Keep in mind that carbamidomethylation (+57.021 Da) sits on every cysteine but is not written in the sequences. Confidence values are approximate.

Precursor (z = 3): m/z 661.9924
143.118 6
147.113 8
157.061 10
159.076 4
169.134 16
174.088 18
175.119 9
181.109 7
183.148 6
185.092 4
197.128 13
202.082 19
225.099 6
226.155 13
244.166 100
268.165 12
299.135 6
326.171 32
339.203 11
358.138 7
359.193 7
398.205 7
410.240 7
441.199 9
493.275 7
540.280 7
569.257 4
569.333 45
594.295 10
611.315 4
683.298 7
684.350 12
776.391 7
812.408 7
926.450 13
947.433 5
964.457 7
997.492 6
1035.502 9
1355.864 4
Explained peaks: [(147.11, "y1 +K"), (244.17, "y2 +P"), (359.19, "y3 +D"), (569.33, "y5 +PL"), (684.35, "y6 +D"), (812.41, "y7 +Q"), (926.45, "y8 +N"), (997.49, "y9 +A"), (202.08, "b2 +NS"), (299.14, "b3 +P"), (398.21, "b4 +V"), (540.28, "b6 +AA"), (611.32, "b7 +A"), (226.16, "y2-H2O"), (594.30, "b7-NH3"), (174.09, "a2"), (159.08, "int(SA)"), (169.13, "int(PV-CO)"), (185.09, "int(SP)"), (197.13, "int(PV)"), (268.17, "int(PVA)"), (326.17, "int(DPL)"), (339.20, "int(PVAA)"), (358.14, "int(NQD)"), (410.24, "int(PVAAA)"), (441.20, "int(DPLD)")]
Sequences that fit:
  NSPVAAATTSSANQDPLDPK (99%)
Mods: none
Formula: C82H134N24O33
Precursor error: +0.4 ppm
Cleavages seen: 13 of 19
Protein: ATP synthase F(0) complex subunit e, mitochondrial (BJF96_g7834, A0A2J8CSN9)
Location: 60-79
Taxon: Verticillium dahliae

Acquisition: Biological source: Verticillium dahliae JR2. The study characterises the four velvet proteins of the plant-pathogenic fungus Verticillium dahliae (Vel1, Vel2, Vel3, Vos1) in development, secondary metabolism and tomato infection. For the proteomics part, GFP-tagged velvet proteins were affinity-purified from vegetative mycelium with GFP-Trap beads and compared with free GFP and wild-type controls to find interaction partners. Experimental condition: strain: JR2; material: mycelium; medium: potato dextrose medium; time: 72 h growth; extract: GFP-Trap affinity pull-down. The proteins were cleaved with trypsin. The mass spectrometer was Q Exactive HF. Fragment m/z values are singly charged equivalents where a charge could be assigned, and as recorded otherwise.